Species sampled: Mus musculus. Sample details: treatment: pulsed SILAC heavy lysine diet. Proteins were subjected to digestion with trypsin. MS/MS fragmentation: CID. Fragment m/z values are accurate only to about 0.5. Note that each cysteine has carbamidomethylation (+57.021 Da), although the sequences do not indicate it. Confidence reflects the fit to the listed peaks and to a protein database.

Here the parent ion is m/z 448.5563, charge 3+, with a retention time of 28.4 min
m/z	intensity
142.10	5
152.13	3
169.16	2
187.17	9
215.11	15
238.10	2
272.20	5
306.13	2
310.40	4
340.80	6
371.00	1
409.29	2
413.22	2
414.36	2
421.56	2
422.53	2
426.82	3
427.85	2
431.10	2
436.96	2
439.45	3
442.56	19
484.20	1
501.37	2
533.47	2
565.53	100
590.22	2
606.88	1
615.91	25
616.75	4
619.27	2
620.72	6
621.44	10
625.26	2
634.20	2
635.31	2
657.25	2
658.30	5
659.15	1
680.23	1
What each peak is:
634.20: y5
501.37: y8^2 +VMH
565.53: y10^2 +GA
615.91: y11^2 +T
215.11: b2 +LT
272.20: b3 +G
187.17: a2
Possible sequences: {"LTGAVMHYGNM(ox)K(+6)": "90%", "LTGAVM(ox)HYGNMK(+6)": "5%"}
The site of the modification is ambiguous.
Molecular formula: C51[13C]6H92N16O17S2 | Error: +0.1 ppm | Share of listed intensity explained: 59% | Stretches of unproven order: V5-H7, Y8-K12